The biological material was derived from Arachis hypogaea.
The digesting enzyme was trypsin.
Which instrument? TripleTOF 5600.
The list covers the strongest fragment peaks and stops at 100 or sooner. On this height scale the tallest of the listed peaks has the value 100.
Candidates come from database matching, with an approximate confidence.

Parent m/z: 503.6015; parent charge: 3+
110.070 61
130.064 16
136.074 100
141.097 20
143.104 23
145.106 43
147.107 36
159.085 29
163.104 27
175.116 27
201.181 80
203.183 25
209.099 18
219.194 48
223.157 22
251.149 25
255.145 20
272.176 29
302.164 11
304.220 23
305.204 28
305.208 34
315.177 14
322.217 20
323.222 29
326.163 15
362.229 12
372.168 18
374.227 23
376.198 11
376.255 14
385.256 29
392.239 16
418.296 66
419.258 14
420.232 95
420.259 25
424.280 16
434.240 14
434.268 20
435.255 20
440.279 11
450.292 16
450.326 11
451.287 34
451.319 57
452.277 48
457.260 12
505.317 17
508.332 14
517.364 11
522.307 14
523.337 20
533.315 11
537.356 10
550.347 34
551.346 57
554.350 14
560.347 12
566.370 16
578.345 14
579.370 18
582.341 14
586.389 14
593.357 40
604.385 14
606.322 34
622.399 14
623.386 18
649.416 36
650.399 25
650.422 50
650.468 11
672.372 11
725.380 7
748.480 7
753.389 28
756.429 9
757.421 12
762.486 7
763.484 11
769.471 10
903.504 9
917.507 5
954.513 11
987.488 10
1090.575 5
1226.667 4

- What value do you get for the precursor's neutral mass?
  The value is 1507.783 Da, the product of (m/z − 1.00728) and 3.

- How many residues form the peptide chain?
  It has 9 residues.

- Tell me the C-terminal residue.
  Arginine [R].

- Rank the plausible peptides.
  [iTRAQ8plex]-DWFYAHIPR
P(correct): 99%

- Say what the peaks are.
  175.116 = y1, 272.176 = y2, 385.256 = y3, 522.307 = y4, 593.357 = y5, 756.429 = y6, 420.232 = b1, 606.322 = b2, 753.389 = b3, 987.488 = b5, 255.145 = y2-NH3, 392.239 = a1, 725.380 = a3, 372.168 = int. YAH, 110.070 = imm. H, 136.074 = imm. Y